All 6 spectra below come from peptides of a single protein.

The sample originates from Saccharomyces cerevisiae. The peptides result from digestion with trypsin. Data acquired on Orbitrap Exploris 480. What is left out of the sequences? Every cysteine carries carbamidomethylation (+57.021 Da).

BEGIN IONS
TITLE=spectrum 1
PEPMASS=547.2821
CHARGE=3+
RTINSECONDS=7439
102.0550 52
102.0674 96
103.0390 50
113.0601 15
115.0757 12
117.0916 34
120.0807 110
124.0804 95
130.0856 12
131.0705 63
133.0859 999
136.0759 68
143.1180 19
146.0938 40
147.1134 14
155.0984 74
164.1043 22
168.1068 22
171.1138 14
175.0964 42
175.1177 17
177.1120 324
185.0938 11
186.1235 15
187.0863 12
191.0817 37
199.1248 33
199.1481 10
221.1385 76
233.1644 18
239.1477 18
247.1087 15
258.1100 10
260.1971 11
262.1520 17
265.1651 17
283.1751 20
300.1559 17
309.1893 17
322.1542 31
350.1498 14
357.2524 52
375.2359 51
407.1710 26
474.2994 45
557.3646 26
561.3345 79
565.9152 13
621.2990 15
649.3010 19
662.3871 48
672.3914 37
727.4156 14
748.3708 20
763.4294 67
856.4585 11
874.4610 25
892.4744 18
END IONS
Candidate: YWGIEVETTSVLSR [confident]
Annotated peaks: immonium E (102.0550) | immonium Y (136.0759) | y1+ (175.1177) | y2+ (262.1520) | a2+ (322.1542) | b2+ (350.1498) | y3+ (375.2359) | b3+ (407.1710) | y4+ (474.2994) | y5+ (561.3345) | a5+ (621.2990) | b5+ (649.3010) | y6+ (662.3871) | b6+ (748.3708) | y7+ (763.4294) | y8-H2O+ (874.4610) | y8+ (892.4744)

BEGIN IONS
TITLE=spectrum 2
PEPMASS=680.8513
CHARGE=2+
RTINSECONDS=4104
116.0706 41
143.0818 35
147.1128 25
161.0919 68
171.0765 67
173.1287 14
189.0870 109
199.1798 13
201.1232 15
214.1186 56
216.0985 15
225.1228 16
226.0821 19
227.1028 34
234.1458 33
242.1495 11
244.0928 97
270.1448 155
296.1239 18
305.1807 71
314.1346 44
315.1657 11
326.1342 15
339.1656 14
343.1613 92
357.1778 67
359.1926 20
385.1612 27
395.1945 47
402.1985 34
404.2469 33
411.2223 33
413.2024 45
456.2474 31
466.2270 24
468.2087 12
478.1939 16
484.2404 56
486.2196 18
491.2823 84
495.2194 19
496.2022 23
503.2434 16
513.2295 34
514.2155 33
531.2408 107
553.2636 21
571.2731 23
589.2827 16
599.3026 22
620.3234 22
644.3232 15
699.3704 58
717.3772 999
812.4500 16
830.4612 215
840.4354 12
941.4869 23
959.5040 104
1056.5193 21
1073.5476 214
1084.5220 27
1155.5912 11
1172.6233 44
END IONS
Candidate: STVNEIPESVASK [confident]
Annotated peaks: y1+ (147.1128) | a2+ (161.0919) | b2-H2O+ (171.0765) | int(TV-CO) (173.1287) | b2+ (189.0870) | int(TV) (201.1232) | int(VN) (214.1186) | int(NE-CO) (216.0985) | int(NE-H2O) (226.0821) | int(PE) (227.1028) | y2+ (234.1458) | int(NE) (244.0928) | b3-H2O+ (270.1448) | int(PES-H2O) (296.1239) | y3+ (305.1807) | int(PES) (314.1346) | int(TVN) (315.1657) | int(NEI-H2O) (339.1656) | int(VNE) (343.1613) | int(NEI) (357.1778) | y7++ (359.1926) | b4+ (402.1985) | y4+ (404.2469) | int(PESV) (413.2024) | int(VNEI) (456.2474) | int(PESVA) (484.2404) | y5+ (491.2823) | a5+ (503.2434) | b5-H2O+ (513.2295) | b5-NH3+ (514.2155) | b5+ (531.2408) | int(PESVAS) (571.2731) | y6+ (620.3234) | b6+ (644.3232) | y7-H2O+ (699.3704) | y7+ (717.3772) | y8-H2O+ (812.4500) | y8+ (830.4612) | y9-H2O+ (941.4869) | y9+ (959.5040) | b10+ (1056.5193) | y10+ (1073.5476) | y11-NH3+ (1155.5912) | y11+ (1172.6233)

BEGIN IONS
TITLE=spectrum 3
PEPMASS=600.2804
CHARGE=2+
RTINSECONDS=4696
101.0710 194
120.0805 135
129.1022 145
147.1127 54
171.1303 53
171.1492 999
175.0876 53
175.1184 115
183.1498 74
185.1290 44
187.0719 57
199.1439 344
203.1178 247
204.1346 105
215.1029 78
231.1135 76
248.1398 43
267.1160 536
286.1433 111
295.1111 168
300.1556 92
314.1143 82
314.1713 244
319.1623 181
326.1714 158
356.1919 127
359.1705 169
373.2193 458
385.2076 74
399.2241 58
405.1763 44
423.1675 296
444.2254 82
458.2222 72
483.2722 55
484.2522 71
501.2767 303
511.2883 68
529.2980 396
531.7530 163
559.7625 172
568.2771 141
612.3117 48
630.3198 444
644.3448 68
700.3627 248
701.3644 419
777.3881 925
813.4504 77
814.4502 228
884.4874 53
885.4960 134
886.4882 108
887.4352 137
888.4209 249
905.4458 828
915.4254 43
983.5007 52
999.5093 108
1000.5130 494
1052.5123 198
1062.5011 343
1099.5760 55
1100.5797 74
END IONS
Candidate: M[+15.9949]FQFEQPTR [confident]
Annotated peaks: immonium Q (101.0710) | immonium F (120.0805) | y1+ (175.1184) | b2-CH4SO+ (231.1135) | a2+ (267.1160) | b2+ (295.1111) | y3-NH3+ (356.1919) | b3-CH4SO+ (359.1705) | y3+ (373.2193) | int(QFE) (405.1763) | b3+ (423.1675) | y7-H2O++ (444.2254) | y4-NH3+ (484.2522) | y4+ (501.2767) | p-CH4SO++ (568.2771) | y5-H2O+ (612.3117) | y5+ (630.3198) | y6+ (777.3881) | y7-H2O+ (887.4352) | y7-NH3+ (888.4209) | y7+ (905.4458) | y8+ (1052.5123)

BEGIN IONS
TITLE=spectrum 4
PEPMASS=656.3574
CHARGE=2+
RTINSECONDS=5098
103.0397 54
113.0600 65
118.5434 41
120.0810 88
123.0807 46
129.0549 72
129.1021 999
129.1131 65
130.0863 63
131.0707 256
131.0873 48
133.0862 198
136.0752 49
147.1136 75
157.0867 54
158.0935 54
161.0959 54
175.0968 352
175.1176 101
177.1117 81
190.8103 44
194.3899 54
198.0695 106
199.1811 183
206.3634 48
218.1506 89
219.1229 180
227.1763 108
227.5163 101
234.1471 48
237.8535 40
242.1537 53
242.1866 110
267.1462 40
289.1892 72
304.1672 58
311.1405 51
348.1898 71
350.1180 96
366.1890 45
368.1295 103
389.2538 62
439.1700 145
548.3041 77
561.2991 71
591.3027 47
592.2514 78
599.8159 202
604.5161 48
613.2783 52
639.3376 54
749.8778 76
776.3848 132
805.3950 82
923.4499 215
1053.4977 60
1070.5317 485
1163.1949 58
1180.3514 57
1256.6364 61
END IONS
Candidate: LKFFNNSLNSK [confident]
Annotated peaks: immonium F (120.0810) | y1-H2O+ (129.1021) | y1-NH3+ (130.0863) | y1+ (147.1136) | y2+ (234.1471) | b2+ (242.1866) | y3+ (348.1898) | b3+ (389.2538) | y5+ (548.3041) | y10-NH3++ (591.3027) | y10++ (599.8159) | y7+ (776.3848) | y8+ (923.4499) | y9-NH3+ (1053.4977) | y9+ (1070.5317)

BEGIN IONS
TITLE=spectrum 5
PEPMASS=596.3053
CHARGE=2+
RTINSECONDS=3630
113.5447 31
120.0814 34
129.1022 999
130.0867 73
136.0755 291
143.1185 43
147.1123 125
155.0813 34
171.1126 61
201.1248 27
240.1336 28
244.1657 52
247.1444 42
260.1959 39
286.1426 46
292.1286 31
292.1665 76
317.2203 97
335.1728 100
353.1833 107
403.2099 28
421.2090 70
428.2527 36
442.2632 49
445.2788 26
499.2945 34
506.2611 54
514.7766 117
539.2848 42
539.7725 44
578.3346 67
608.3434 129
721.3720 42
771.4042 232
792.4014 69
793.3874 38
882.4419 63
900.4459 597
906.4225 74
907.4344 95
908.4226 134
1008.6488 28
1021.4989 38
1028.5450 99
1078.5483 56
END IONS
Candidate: YKEYYQGLK [confident]
Annotated peaks: y1-H2O+ (129.1022) | y1-NH3+ (130.0867) | immonium Y (136.0755) | int(GL-CO) (143.1185) | y1+ (147.1123) | int(GL) (171.1126) | y2+ (260.1959) | int(YQ) (292.1286) | b2+ (292.1665) | y3+ (317.2203) | b3+ (421.2090) | y4-NH3+ (428.2527) | y4+ (445.2788) | y8-NH3++ (506.2611) | y8++ (514.7766) | y5+ (608.3434) | y6+ (771.4042) | y7-H2O+ (882.4419) | y7+ (900.4459) | y8+ (1028.5450)

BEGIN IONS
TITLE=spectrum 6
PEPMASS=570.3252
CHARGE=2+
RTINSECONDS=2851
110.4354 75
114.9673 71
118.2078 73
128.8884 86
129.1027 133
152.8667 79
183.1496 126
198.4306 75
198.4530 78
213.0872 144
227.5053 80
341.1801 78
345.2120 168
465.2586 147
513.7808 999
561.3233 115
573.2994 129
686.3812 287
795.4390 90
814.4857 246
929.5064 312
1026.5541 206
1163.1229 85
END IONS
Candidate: LPDKINNPTK [confident]
Annotated peaks: y1-H2O+ (129.1027) | a2+ (183.1496) | int(PD) (213.0872) | int(PDK) (341.1801) | y3+ (345.2120) | y8++ (465.2586) | y9++ (513.7808) | p-H2O++ (561.3233) | y5+ (573.2994) | y6+ (686.3812) | b7+ (795.4390) | y7+ (814.4857) | y8+ (929.5064) | y9+ (1026.5541)

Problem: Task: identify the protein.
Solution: Large ribosomal subunit protein mL44 (MRPL3, P36516).

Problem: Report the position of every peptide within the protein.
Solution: YKEYYQGLK (73-81), STVNEIPESVASK (82-94), LPDKINNPTK (127-136), YWGIEVETTSVLSR (202-215), LKFFNNSLNSK (229-239), MFQFEQPTR (297-305).

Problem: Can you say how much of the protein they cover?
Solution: Of 390 residues, they cover 66 (17%).